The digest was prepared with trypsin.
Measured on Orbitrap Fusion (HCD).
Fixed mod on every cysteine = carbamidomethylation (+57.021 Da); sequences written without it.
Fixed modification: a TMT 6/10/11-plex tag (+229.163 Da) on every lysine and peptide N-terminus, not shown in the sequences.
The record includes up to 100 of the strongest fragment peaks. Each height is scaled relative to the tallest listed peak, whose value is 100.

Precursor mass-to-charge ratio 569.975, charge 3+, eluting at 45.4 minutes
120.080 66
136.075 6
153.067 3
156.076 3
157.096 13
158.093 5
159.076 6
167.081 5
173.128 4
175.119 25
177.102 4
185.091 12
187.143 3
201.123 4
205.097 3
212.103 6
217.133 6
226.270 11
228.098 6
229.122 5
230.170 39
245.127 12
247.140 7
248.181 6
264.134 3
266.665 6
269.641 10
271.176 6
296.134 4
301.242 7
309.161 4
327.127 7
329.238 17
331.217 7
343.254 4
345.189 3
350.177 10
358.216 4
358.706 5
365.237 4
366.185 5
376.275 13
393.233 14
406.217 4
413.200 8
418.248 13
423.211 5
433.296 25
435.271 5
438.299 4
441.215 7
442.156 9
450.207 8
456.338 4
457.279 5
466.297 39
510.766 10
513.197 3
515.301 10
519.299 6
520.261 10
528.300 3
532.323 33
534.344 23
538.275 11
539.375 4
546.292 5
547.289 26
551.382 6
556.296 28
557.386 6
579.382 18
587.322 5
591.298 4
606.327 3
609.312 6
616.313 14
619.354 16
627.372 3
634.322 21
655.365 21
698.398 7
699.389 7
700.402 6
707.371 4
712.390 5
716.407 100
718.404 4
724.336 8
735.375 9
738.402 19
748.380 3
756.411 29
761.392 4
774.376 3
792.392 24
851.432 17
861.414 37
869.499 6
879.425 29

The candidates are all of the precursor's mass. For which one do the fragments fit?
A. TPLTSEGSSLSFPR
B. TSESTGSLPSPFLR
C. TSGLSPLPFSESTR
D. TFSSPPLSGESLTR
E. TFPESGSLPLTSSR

The answer is TSESTGSLPSPFLR, option B. In terms of matched b and y ions, the counts are 3 for A, 14 for B, 3 for C, 2 for D and 2 for E.

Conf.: near certain, 99%
Peak labels:
120.080  imm F
157.096  int(PS-CO)
158.093  y1-NH3+
159.076  int(TG)
167.081  int(PS-H2O)
173.128  int(SL-CO)
175.119  y1+
185.091  int(PS)
201.123  int(SL)
217.133  int(PF-CO)
230.170  cleaved tag
245.127  int(PF)
266.665  y4++
271.176  y2-NH3+
331.217  b1+
358.706  y6++
418.248  b2+
435.271  y3+
515.301  y4-NH3+
519.299  a3+
532.323  y4+
547.289  b3+
606.327  a4+
616.313  b4-H2O+
619.354  y5+
634.322  b4+
698.398  y6-H2O+
707.371  a5+
716.407  y6+
735.375  b5+
774.376  b6-H2O+
792.392  b6+
851.432  a7+
861.414  b7-H2O+
879.425  b7+